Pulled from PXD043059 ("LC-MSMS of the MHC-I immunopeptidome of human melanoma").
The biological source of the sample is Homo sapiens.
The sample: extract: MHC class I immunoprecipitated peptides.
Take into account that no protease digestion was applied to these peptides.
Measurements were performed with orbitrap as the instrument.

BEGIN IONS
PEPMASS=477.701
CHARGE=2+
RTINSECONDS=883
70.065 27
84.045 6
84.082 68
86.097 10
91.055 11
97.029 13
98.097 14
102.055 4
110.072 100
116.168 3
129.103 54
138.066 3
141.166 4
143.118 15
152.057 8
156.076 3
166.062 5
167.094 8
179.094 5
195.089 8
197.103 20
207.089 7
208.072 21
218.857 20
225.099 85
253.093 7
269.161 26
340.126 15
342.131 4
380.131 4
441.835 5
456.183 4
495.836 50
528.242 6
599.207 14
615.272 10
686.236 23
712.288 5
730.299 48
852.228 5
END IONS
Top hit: SHDSGSDHL (98%)
PTMs: none; Formula: C37H55N13O17; Explained intensity: 48%; Cleavages seen: 4 of 8; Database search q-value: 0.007; From protein: ATP-dependent RNA helicase DHX30 (DHX30, Q7L2E3); Residues: 929-937; Neutral mass: 953.387 Da; Stretches of unproven order: S1-H2, G5-D7, H8-L9
Fragment annotation:
m/z 86.097: imm(L/I)
m/z 110.072: imm(H)
m/z 197.103: a2
m/z 207.089: b2-18
m/z 225.099: b2
m/z 253.093: internal HD
m/z 269.161: y2
m/z 340.126: b3
m/z 528.242: y5
m/z 615.272: y6
m/z 686.236: b7
m/z 712.288: y7-18
m/z 730.299: y7